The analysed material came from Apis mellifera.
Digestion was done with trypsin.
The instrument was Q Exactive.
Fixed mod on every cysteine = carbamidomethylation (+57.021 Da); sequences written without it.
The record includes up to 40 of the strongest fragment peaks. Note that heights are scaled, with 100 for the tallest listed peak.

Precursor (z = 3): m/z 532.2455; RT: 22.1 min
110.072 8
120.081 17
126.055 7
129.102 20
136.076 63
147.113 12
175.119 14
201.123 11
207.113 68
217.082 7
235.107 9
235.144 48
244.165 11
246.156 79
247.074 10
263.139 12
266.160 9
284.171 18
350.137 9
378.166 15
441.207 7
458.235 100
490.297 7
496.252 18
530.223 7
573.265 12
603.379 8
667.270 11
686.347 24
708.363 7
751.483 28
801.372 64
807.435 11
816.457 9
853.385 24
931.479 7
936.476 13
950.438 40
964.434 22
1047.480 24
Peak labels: y1 147.113, y2 284.171, y4 496.252, y7 853.385, y8 950.438, y9 1047.480, b2 235.107, b3 350.137, y1-18 129.102, y2-18 266.160, b5-18 530.223, a2 207.113, int. PPMEPD 667.270, H immonium 110.072, F immonium 120.081
Likeliest peptide: SFDTPPPPMEPDHK
Conf.: near certain, 99%
Mods: none
Formula: C71H103N17O23S
Theoretical neutral mass: 1593.7133 Da
Error: +0.8 ppm
Bond coverage: 8 of 13
Source protein: Phosphoglycerate mutase (PGAM2, A0A7M7RBA5)
Order not fixed by the main ion series: S1-F2, T4-P5, P8-E10, P11-D12